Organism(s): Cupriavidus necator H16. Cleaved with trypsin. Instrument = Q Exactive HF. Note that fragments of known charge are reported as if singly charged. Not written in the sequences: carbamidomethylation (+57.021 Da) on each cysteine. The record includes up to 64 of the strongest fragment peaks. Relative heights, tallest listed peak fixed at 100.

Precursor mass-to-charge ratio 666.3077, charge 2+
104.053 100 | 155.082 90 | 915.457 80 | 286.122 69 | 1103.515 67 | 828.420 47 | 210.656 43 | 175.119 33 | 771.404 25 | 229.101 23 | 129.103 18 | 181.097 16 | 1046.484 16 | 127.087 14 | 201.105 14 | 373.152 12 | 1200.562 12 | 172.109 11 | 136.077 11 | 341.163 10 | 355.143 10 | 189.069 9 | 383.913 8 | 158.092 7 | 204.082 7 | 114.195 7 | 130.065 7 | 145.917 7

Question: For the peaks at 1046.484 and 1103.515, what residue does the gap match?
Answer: The gap comes to 57.031. The residue that fits is glycine (G), residue mass 57.021.

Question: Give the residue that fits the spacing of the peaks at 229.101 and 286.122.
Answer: Difference 57.021, in line with glycine (G) (residue mass 57.021).

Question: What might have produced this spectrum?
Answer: MPGMSGPELQER
Probability: 0.99
Close rivals: -

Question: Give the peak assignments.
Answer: imm M at 104.053, int(PG-CO) at 127.087, int(PG) at 155.082, y1-NH3 at 158.092, y1 at 175.119, int(GM) at 189.069, a2 at 201.105, b2 at 229.101, b3 at 286.122, int(PGMS) at 373.152, y6 at 771.404, y7 at 828.420, y8 at 915.457, y9 at 1046.484, y10 at 1103.515, y11 at 1200.562

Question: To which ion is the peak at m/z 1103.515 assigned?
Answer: m/z: 1103.515 | Ion: y10 | Description: the last 10 residues (GMSGPELQER), charge 1+

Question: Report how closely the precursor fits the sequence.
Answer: The m/z should be 666.3078 in theory, so the error is -0.1 ppm.